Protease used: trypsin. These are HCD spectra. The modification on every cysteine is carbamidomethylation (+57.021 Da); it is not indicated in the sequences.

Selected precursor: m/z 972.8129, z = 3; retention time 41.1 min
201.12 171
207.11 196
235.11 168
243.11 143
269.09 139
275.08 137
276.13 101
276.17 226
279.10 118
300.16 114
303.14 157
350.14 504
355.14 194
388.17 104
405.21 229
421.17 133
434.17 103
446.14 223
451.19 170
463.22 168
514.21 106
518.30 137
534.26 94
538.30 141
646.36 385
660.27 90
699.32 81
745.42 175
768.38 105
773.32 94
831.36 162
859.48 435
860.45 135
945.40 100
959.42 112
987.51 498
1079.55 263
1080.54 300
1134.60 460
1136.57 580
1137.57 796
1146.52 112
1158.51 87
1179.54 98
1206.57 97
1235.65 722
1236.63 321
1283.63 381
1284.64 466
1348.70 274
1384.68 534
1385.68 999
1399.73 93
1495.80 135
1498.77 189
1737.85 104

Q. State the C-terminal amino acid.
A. That is arginine (R).

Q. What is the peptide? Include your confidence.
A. AYDIAGPYNDVNQFLTFQNVQIETR
Posterior probability: 0.99

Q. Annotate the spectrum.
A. [(207.11, "a2"), (235.11, "b2"), (276.17, "y2"), (300.16, "internal DIA"), (350.14, "b3"), (405.21, "y3"), (463.22, "b4"), (518.30, "y4"), (534.26, "b5"), (646.36, "y5"), (745.42, "y6"), (859.48, "y7"), (860.45, "y14-H2O++"), (987.51, "y8"), (1134.60, "y9"), (1179.54, "b11"), (1235.65, "y10"), (1348.70, "y11"), (1495.80, "y12")]